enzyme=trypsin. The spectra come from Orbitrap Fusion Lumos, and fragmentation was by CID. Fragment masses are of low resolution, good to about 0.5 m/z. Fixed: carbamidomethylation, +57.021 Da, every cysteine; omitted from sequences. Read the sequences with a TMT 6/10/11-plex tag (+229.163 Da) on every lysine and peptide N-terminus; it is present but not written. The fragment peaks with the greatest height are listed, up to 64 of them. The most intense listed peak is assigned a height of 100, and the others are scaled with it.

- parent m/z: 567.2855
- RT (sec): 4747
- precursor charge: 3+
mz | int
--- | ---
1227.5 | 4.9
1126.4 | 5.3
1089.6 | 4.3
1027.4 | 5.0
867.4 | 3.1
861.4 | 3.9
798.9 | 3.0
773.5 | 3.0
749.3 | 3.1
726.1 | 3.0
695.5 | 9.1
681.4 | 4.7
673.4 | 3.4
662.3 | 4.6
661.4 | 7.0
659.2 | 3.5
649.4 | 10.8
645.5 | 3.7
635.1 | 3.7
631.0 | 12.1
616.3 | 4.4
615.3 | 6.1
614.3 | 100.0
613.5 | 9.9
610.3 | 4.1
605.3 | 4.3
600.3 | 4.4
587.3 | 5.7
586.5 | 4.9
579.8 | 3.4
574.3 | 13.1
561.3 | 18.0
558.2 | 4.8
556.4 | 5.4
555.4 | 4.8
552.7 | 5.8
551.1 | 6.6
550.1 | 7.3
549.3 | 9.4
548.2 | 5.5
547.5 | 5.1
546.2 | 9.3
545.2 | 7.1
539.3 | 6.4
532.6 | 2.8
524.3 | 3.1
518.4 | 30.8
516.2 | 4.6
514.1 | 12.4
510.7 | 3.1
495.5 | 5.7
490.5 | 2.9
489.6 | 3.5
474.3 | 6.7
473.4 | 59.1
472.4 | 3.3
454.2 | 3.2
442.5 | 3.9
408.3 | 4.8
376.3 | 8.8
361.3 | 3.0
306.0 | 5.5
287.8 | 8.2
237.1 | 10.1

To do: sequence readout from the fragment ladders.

Precursor at m/z 567.2855 and 3+, hence neutral mass 1698.835 Da.

y series, read from the C-terminus, beginning at water plus a proton (19.018):
y1 376.3: +357.3 = K(+229.16)
y2 473.4: +97.1 = P
y3 574.3: +100.9 = T
y4 673.4: +99.1 = V
From the last y ion to the whole peptide (MH+): 1026.4 = residues left unassigned

From a start of one proton (1.007), the b ions read from the N-terminal end:
b1 361.3: +360.3 = M with the terminal +229.16
b? 867.4: +506.1 = residues left unassigned
b? 1027.4: +160.0 = C(+57.02)
b? 1126.4: +99.0 = V
b? 1227.5: +101.1 = T
From: last b ion; to: whole peptide (MH+ - H2O); difference: 454.3 = possibly K(+229.16) + P

From these steps alone: M<506.1>CVTPK.

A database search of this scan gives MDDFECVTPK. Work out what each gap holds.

- DDFE: calculated 506.165, observed 506.1
Its calculated mass is 1698.836 Da, and the precursor gives 1698.835.

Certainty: 0.99
Ion assignments:
| m/z | ion |
|---|---|
| 237.1 | y2²⁺ |
| 287.8 | y3²⁺ |
| 361.3 | b1 |
| 376.3 | y1 |
| 473.4 | y2 |
| 474.3 | y2 isotope |
| 514.1 | b6²⁺ |
| 546.2 | y7-H2O²⁺ |
| 556.4 | y3-H2O |
| 561.3 | p-H2O³⁺ |
| 574.3 | y3 |
| 614.3 | b8²⁺ |
| 673.4 | y4 |
| 867.4 | b5 |
| 1027.4 | b6 |
| 1126.4 | b7 |
| 1227.5 | b8 |